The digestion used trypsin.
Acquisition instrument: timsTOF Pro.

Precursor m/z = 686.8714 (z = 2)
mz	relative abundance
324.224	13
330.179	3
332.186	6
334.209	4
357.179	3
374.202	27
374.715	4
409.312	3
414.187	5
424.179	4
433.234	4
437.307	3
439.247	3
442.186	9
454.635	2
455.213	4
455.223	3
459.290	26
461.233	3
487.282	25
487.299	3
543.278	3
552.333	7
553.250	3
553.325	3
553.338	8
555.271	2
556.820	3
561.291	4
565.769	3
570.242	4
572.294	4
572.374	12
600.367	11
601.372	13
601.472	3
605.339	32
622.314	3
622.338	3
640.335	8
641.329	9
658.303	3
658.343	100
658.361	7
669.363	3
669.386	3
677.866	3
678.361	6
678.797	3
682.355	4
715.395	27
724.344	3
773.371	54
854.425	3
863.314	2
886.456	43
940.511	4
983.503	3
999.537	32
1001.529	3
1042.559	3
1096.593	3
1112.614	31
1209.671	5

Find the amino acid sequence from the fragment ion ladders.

The precursor ion at m/z 686.8714 carries charge 2+, so its neutral mass is 1371.728 Da.

y ladder, starting at 19.018 for water plus a proton, read from the C-terminus:
y? 332.186: +313.168 = an unassigned stretch
y? 433.234: +101.048 = T
y? 561.291: +128.057 = Q
y? 658.343: +97.052 = P
y? 773.371: +115.028 = D
y? 886.456: +113.085 = L/I
y? 999.537: +113.081 = L/I
y? 1112.614: +113.077 = L/I
y? 1209.671: +97.057 = P
Gap from the last y ion to MH+: 163.06 = Y

b series from the N-terminal end, starting value H+ (1.007):
b? 374.202: +373.195 = an unassigned stretch
b? 487.282: +113.080 = L/I
b? 600.367: +113.085 = L/I
b? 715.395: +115.028 = D
b? 940.511: +225.116 = possibly P + Q (order not shown)

The steps fix YPLLLDPQT<313.168>, where a mass stands for residues that they leave open. L is written for L/I.

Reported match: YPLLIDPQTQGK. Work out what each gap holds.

313.168: QGK, 313.175 by calculation
The peptide's calculated mass is 1371.740 Da.

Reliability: 99%
Interpreted peaks: 324.224 int. PLL, 332.186 y3, 374.202 b3, 433.234 y4, 437.307 int. PLLI, 439.247 int. LIDP, 442.186 int. DPQT, 455.223 int. PQTQ, 459.290 a4, 487.282 b4, 543.278 y5-H2O, 552.333 int. PLLID, 556.820 y10 2+, 561.291 y5, 572.374 a5, 600.367 b5, 605.339 y11 2+, 640.335 y6-H2O, 641.329 y6-NH3, 658.343 y6, 677.866 precursor-H2O 2+, 678.361 precursor-NH3 2+, 715.395 b6, 773.371 y7, 886.456 y8, 940.511 b8, 999.537 y9, 1112.614 y10, 1209.671 y11